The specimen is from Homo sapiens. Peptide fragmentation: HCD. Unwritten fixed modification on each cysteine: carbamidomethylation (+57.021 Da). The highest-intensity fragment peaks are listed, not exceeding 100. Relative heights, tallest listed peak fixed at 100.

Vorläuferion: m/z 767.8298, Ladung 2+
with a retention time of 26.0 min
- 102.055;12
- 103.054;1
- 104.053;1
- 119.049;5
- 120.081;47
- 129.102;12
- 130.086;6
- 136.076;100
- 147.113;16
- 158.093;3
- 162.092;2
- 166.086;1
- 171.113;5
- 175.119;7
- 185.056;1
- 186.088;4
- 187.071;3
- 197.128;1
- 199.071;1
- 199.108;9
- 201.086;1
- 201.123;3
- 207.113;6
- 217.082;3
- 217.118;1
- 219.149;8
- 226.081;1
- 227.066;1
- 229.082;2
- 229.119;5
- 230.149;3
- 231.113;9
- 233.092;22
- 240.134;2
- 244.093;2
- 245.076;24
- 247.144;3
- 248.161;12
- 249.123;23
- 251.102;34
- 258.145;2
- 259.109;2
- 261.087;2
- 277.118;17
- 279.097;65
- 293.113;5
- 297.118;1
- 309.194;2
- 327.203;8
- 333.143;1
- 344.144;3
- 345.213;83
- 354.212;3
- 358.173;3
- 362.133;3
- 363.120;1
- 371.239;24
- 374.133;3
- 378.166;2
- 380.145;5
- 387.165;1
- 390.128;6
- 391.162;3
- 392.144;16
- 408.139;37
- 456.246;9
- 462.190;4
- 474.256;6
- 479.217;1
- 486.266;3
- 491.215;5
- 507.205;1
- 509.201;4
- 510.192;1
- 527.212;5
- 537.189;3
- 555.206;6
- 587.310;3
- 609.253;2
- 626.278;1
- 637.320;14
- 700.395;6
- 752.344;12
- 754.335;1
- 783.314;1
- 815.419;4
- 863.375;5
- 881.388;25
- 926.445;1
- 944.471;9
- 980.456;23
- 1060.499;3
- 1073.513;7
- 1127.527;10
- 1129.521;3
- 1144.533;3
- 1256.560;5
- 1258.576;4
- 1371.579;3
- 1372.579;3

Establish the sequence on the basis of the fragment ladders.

Neutral precursor mass: 1533.645 Da, from m/z 767.8298 at charge 2+.

y ions in order from the C-terminus, measured from water plus a proton (19.018):
y1 147.113: +128.095 = K
y2 248.161: +101.048 = T
y3 345.213: +97.052 = P
y4 474.256: +129.043 = E
y5 637.320: +163.064 = Y
y6 752.344: +115.024 = D
y7 881.388: +129.044 = E
y8 980.456: +99.068 = V
y9 1127.527: +147.071 = F
y10 1256.560: +129.033 = E
y11 1371.579: +115.019 = D
Subtract the last y ion from the whole peptide (MH+): 163.07 = Y

With a proton (1.007) as the starting point, the b ladder from the N-terminus reads:
b2 279.097: +278.090 = perhaps D + Y, or F + M, or M + M(+15.99) (order unknown)
b3 408.139: +129.042 = E
b4 555.206: +147.067 = F
b6 783.314: +228.108 = perhaps D + L/I, or E + V, or M + P (order unknown)

Result: YDEFVEDYEPTK, 1533.651 Da (calculated).

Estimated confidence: 99%
Peaks accounted for: 102.055 -> immonium E; 120.081 -> immonium F; 129.102 -> y1-18; 130.086 -> y1-17; 136.076 -> immonium Y; 147.113 -> y1; 171.113 -> int. PT-28; 199.108 -> int. PT; 201.123 -> int. VE-28; 217.082 -> int. DE-28; 219.149 -> int. FV-28; 227.066 -> int. DE-18; 229.119 -> int. VE; 230.149 -> y2-18; 245.076 -> int. DE; 247.144 -> int. FV; 248.161 -> y2; 249.123 -> int. EF-28; 251.102 -> a2; 259.109 -> int. EF-18; 261.087 -> b2-18; 277.118 -> int. EF; 279.097 -> b2; 293.113 -> int. YE; 327.203 -> y3-18; 344.144 -> int. VED; 345.213 -> y3; 374.133 -> int. DEF-18; 380.145 -> a3; 390.128 -> b3-18; 392.144 -> int. DEF; 408.139 -> b3; 456.246 -> y4-18; 474.256 -> y4; 491.215 -> int. DEFV; 507.205 -> int. VEDY; 527.212 -> a4; 555.206 -> b4; 637.320 -> y5; 752.344 -> y6; 783.314 -> b6; 863.375 -> y7-18; 881.388 -> y7; 980.456 -> y8; 1127.527 -> y9; 1256.560 -> y10; 1371.579 -> y11; 1372.579 -> y11 isotope